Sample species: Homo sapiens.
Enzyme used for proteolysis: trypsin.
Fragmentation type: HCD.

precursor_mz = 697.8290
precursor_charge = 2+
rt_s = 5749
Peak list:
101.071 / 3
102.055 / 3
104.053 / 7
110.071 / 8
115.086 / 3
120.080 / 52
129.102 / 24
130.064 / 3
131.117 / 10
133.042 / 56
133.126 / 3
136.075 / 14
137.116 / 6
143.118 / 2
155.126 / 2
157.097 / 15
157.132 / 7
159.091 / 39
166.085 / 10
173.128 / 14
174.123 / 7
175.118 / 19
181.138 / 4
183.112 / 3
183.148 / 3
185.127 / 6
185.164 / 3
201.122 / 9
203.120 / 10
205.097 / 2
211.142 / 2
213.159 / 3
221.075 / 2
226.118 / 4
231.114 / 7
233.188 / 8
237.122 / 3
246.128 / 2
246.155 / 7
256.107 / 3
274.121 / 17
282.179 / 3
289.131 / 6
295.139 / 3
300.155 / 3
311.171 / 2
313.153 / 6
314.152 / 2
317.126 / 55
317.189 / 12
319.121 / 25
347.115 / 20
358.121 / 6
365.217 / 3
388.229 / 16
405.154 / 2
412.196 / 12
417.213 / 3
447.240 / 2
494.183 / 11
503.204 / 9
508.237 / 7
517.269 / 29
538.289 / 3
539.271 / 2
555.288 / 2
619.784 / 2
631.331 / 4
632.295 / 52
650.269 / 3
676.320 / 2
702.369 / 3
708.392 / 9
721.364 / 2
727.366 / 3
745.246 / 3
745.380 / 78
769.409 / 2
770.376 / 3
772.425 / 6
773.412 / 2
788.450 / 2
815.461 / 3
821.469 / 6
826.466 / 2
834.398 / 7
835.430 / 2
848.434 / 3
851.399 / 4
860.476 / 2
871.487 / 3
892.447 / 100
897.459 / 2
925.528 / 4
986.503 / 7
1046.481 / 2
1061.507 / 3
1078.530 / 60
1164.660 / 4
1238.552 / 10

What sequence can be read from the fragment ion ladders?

Since the precursor at m/z 697.8290 has charge 2+, its neutral mass is 1393.643 Da.

y series | from C-terminus | start H2O + H+ (19.018):
y1 175.118: +156.100 = R
y2 246.155: +71.037 = A
y3 317.189: +71.034 = A
y4 388.229: +71.040 = A
y5 517.269: +129.040 = E
y6 632.295: +115.026 = D
y7 745.380: +113.085 = L/I
y8 892.447: +147.067 = F
y9 1078.530: +186.083 = W
y10 1238.552: +160.022 = C(+57.02)
From the last y ion to the whole peptide (MH+): 156.10 = a gap consistent with R, or G + V

In the b series, reading runs from the N-terminus and begins at a proton (1.007):
b(n) 157.097: +156.090 = a gap consistent with R, or G + V
b(n) 317.126: +160.029 = C(+57.02)
b(n) 503.204: +186.078 = W
b(n) 650.269: +147.065 = F

Partial sequence: [gap 156.090]C(cam)WFLDEAAAR. Read L as L or I.

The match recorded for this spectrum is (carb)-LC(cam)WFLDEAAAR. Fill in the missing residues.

(carb)-L weighs 156.090, for the gap of 156.090.
Peptide mass: 1393.645 Da (calculated).

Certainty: 99%
Ion assignments: y8+ at 892.45; y7+ at 745.38; y9+ at 1078.53; imm. C(cam) at 133.04; b2+ at 317.13; y6+ at 632.30; imm. F at 120.08; imm. W at 159.09; y5+ at 517.27; internal C(cam)W-CO at 319.12; a1+ at 129.10; internal C(cam)W at 347.12; y1+ at 175.12; y4+ at 388.23; b1+ at 157.10; y3+ at 317.19; internal C(cam)WF at 494.18; y10+ at 1238.55; b3+ at 503.20; y2+ at 246.16; a2+ at 289.13; b4+ at 650.27; y7-H2O+ at 727.37; y9-NH3+ at 1061.51; imm. E at 102.06; internal WFL at 447.24; y10++ at 619.78